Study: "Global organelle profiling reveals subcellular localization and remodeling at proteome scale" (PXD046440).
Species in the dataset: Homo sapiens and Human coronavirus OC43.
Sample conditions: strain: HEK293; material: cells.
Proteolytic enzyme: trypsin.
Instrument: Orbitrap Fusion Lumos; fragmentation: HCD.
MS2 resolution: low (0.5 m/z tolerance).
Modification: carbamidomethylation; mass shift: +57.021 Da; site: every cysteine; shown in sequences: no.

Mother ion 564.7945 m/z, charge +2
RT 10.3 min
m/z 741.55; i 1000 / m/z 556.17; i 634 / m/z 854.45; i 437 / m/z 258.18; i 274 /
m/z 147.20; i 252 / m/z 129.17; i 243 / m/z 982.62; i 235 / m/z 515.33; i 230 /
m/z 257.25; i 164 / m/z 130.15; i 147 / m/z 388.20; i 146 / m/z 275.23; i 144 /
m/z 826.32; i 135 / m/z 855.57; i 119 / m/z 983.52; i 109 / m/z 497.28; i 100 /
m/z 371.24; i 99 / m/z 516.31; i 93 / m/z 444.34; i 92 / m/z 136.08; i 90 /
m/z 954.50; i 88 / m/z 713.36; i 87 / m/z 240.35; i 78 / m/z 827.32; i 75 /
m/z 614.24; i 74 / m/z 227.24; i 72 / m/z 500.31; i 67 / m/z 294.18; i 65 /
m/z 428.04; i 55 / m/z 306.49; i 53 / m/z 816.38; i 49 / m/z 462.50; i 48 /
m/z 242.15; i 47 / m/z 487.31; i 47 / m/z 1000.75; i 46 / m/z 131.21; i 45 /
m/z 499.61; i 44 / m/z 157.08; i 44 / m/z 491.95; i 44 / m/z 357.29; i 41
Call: RCPTPEIQK
How sure: firm
Competing matches: none close
Mods: only the fixed ones
Error: -1.1 ppm
Matched intensity: 78%
Cleavages seen: 4 of 8
Source protein: Ubiquitin carboxyl-terminal hydrolase 8 (USP8, P40818)
Protein positions: 574-582
Species: Homo sapiens
Assigned peaks:
m/z 741.55; i 1000; assignment b6 / m/z 556.17; i 634; assignment p-H2O 2+ / m/z 854.45; i 437; assignment b7 / m/z 258.18; i 274; assignment y2-NH3 or b4 2+ /
m/z 147.20; i 252; assignment y1 / m/z 129.17; i 243; assignment a1 or y1-H2O / m/z 982.62; i 235; assignment b8 / m/z 515.33; i 230; assignment b4 /
m/z 257.25; i 164; assignment y2-H2O / m/z 130.15; i 147; assignment n/a / m/z 388.20; i 146; assignment y3 / m/z 275.23; i 144; assignment y2 /
m/z 826.32; i 135; assignment n/a / m/z 855.57; i 119; assignment b7 isotope / m/z 983.52; i 109; assignment b8 isotope / m/z 497.28; i 100; assignment b4-H2O /
m/z 371.24; i 99; assignment y3-NH3 or b6 2+ / m/z 516.31; i 93; assignment b4 isotope / m/z 444.34; i 92; assignment n/a / m/z 136.08; i 90; assignment n/a /
m/z 954.50; i 88; assignment y8-H2O or a8 / m/z 713.36; i 87; assignment a6 / m/z 240.35; i 78; assignment n/a / m/z 827.32; i 75; assignment n/a /
m/z 614.24; i 74; assignment y5 / m/z 227.24; i 72; assignment n/a / m/z 500.31; i 67; assignment y4-NH3 / m/z 294.18; i 65; assignment n/a /
m/z 428.04; i 55; assignment n/a / m/z 306.49; i 53; assignment n/a / m/z 816.38; i 49; assignment n/a / m/z 462.50; i 48; assignment n/a /
m/z 242.15; i 47; assignment n/a / m/z 487.31; i 47; assignment n/a / m/z 1000.75; i 46; assignment n/a / m/z 131.21; i 45; assignment n/a /
m/z 499.61; i 44; assignment n/a / m/z 157.08; i 44; assignment n/a / m/z 491.95; i 44; assignment b8 2+ / m/z 357.29; i 41; assignment n/a